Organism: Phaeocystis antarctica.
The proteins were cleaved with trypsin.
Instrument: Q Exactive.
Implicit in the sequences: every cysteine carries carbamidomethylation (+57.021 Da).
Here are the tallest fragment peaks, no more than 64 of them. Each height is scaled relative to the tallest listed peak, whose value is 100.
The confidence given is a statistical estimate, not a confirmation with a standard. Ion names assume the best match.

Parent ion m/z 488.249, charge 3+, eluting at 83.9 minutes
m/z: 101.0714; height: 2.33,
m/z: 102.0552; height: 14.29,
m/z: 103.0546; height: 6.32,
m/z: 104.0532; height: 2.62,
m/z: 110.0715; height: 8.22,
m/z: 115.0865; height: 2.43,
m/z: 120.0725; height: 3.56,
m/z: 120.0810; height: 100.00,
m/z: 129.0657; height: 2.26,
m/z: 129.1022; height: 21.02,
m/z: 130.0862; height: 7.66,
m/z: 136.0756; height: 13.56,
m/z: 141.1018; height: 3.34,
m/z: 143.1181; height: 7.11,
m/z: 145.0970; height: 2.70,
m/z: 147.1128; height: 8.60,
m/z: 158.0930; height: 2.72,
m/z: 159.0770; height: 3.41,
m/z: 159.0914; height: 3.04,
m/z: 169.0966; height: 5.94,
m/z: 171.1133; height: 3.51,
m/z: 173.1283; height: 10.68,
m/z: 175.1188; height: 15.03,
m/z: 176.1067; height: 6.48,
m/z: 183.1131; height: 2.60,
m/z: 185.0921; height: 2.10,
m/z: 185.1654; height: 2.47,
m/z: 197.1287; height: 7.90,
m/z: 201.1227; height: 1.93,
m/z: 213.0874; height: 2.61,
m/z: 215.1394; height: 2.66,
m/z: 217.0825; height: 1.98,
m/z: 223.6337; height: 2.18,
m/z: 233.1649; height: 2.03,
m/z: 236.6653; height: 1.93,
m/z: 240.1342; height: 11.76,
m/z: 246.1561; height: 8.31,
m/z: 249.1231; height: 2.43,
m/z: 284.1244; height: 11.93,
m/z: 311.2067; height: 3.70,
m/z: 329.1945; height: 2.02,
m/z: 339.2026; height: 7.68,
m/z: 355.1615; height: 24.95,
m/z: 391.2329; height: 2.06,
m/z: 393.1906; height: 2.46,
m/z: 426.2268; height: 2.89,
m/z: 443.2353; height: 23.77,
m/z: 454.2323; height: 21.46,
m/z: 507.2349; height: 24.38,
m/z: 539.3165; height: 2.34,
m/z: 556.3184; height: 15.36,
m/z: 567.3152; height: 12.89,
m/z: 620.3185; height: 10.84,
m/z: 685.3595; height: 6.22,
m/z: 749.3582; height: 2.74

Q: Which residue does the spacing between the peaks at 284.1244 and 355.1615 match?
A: The distance between the peaks is 71.0371, which fits the residue mass of alanine (A), 71.0371.

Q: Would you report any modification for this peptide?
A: Yes. What should be reported: oxidation on M11.

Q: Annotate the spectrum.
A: 175.1188 y1 +R, 246.1561 y2 +A, 393.1906 y3 +M(ox), 507.2349 y4 +N, 620.3185 y5 +I, 749.3582 y6 +E, 213.0874 b2 +DP, 284.1244 b3 +A, 355.1615 b4 +A, 454.2323 b5 +V, 567.3152 b6 +L, 158.0930 y1-17, 329.1945 y3-64, 443.2353 y4-64, 556.3184 y5-64, 685.3595 y6-64, 185.0921 a2, 539.3165 a6, 141.1018 internal PA-28, 143.1181 internal AV-28, 169.0966 internal PA, 171.1133 internal AV, 240.1342 internal PAA, 339.2026 internal PAAV, 102.0552 imm(E), 104.0532 imm(M), 120.0810 imm(F)

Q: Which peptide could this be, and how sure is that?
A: {"DPAAVLFEINM(ox)AR": "very high, 99%"}

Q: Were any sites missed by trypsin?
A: Zero missed sites.

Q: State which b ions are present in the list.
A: b2, b3, b4, b5 and b6.

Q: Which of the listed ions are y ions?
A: y1, y2, y3, y4, y5 and y6.